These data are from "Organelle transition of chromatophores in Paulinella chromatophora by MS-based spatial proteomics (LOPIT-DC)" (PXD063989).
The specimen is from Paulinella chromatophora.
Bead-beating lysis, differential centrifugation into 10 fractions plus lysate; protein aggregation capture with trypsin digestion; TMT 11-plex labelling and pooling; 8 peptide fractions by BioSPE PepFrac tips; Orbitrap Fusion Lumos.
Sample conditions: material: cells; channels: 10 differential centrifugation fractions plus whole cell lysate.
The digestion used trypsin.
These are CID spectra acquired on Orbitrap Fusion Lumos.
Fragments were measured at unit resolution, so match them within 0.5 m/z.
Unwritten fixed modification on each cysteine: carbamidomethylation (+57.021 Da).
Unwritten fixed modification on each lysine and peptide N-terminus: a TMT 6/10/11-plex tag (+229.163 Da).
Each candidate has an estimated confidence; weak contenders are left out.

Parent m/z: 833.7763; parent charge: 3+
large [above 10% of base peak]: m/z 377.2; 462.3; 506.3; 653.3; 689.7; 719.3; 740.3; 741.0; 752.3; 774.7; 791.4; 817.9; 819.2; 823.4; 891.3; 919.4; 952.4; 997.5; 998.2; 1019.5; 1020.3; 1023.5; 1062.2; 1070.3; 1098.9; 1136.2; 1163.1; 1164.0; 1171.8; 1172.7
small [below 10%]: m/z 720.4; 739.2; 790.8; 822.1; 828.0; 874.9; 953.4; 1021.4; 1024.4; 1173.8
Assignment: FEFVAEAVKTAEQETGER - confident
Molecular formula: C105[13C]8H177N25[15N]2O36
Mass error: +0.5 ppm
Bonds covered: 15 of 17
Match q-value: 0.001
Protein match: Ribulose bisphosphate carboxylase large chain (rbcL, A5CKB9)
Precursor neutral mass: 2498.307 Da
Residues the ladder does not order: A11-E12, Q13-E14
Peak assignments:
462.3 → y4
719.3 → y6
919.4 → y8
1020.3 → y9
689.7 → y10 2+
739.2 → y11 2+
774.7 → y12 2+
874.9 → y14 2+
997.5 → y16 2+
1062.2 → y17 2+
377.2 → b1
506.3 → b2
653.3 → b3
752.3 → b4
823.4 → b5
952.4 → b6
1023.5 → b7
740.3 → b9 2+
791.4 → b10 2+
891.3 → b12 2+
1019.5 → b14 2+
1070.3 → b15 2+
1098.9 → b16 2+
1163.1 → b17 2+
817.9 → b11-NH3 2+ or b11-H2O 2+
828.0 → parent-H2O 3+
953.4 → b6 13C
1021.4 → y9 13C